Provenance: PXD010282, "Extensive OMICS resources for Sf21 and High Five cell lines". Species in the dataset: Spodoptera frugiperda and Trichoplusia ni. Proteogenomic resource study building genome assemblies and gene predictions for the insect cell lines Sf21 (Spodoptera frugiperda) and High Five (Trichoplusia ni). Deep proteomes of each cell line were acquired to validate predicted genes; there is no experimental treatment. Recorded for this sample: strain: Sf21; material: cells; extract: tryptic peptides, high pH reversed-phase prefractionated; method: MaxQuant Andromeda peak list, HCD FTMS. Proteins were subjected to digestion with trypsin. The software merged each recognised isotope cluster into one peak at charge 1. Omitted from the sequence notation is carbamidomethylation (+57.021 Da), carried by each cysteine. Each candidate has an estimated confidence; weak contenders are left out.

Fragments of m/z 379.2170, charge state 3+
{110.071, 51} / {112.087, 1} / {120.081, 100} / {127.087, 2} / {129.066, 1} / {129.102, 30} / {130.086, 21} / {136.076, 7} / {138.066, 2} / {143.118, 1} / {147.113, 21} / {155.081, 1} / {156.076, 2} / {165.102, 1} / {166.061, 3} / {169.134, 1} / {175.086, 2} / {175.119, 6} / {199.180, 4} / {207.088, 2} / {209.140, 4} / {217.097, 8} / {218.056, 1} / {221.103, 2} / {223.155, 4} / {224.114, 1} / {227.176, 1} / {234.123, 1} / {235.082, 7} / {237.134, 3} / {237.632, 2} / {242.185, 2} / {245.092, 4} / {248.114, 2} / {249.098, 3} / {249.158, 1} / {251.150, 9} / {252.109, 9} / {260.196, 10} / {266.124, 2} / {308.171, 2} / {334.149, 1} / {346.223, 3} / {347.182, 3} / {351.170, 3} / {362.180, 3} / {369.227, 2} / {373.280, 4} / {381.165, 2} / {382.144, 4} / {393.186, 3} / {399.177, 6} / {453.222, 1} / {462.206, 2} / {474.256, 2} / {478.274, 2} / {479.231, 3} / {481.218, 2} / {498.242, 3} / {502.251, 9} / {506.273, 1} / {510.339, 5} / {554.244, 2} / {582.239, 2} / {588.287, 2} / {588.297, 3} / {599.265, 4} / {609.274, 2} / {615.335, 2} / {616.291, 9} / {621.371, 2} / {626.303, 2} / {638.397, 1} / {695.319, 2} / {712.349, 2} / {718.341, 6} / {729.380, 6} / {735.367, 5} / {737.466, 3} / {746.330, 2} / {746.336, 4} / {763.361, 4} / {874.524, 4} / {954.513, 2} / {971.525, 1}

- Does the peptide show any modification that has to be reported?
  None.

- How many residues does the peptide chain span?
  9 amino acid residues.

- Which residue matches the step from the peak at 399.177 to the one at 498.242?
  The separation is 99.065, consistent with valine (V) at residue mass 99.068.

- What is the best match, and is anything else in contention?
  * FNHVQHLLK	0.99

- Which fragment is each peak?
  [(110.07, "imm H"), (120.08, "imm F"), (129.10, "y1-H2O"), (130.09, "y1-NH3"), (147.11, "y1"), (199.18, "int LL-CO"), (209.14, "int HV-CO"), (223.16, "int HL-CO"), (224.11, "int NH-CO"), (227.18, "int LL"), (234.12, "a2"), (237.13, "int HV"), (242.19, "y2-H2O"), (245.09, "b2-NH3"), (251.15, "int HL"), (252.11, "int NH"), (260.20, "y2"), (266.12, "int QH"), (373.28, "y3"), (381.17, "b3-H2O"), (399.18, "b3"), (478.27, "int VQHL"), (479.23, "int NHVQ"), (481.22, "b4-NH3"), (498.24, "b4"), (502.25, "int HVQH"), (510.34, "y4"), (609.27, "b5-NH3"), (621.37, "y5-NH3"), (626.30, "b5"), (638.40, "y5"), (735.37, "a6"), (737.47, "y6"), (746.34, "b6-NH3"), (763.36, "b6"), (874.52, "y7"), (971.53, "b8-H2O")]

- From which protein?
  Large ribosomal subunit protein uL29m (SFRICE_002484, A0A2H1W2X7, Spodoptera frugiperda), residues 241 to 249 (other genes whose proteins hold it: 3).